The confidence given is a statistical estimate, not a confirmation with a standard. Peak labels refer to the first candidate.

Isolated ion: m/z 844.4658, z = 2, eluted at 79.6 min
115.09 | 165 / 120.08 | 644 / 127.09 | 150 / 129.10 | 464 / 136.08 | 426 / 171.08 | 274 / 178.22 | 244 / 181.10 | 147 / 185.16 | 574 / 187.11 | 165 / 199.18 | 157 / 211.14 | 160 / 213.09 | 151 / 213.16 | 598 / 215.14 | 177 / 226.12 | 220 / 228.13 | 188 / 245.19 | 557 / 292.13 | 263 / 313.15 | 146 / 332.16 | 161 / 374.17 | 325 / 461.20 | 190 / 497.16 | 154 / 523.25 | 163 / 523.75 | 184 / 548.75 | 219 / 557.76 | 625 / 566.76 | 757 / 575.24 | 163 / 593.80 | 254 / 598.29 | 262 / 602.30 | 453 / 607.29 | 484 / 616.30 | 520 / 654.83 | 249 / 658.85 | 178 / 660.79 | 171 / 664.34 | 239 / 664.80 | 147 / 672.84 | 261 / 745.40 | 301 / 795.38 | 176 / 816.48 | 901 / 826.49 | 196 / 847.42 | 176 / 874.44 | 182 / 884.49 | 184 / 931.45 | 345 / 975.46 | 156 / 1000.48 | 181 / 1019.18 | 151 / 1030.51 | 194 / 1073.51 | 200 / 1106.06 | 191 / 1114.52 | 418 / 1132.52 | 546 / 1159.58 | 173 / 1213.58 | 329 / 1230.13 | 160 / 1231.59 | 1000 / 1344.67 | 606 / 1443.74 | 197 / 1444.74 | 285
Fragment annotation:
245.19 y2
374.17 b5
461.20 b6
575.24 b8
931.45 b11
523.25 b12^2+
1132.52 b13
566.76 b13^2+
1231.59 b14
616.30 b14^2+
1344.67 b15
672.84 b15^2+
1443.74 b16
1114.52 b13-18
557.76 b13-18^2+
1213.58 b14-18
607.29 b14-18^2+
185.16 VL-28 internal
187.11 SV internal
213.16 VL internal
523.75 b12^2+ iso1
1444.74 b16 iso1
Candidate: ASSGASGGKIDNSVLVLI
Confidence: 99%
Elemental formula: C72H126N20O26
Monoisotopic mass: 1686.9152 Da
Share of listed intensity explained: 48%
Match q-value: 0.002
From protein: Apoptosis-inducing factor 1, mitochondrial (AIFM1, O95831)
Species: Homo sapiens

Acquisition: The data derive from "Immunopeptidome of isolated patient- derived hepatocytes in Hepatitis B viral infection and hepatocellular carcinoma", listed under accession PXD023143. Species: Homo sapiens. Experimental condition: extract: HLA-I bound peptides (immunoprecipitation). Sample preparation did not include digestion with a protease. Instrument: Orbitrap Fusion Lumos; fragmentation: HCD.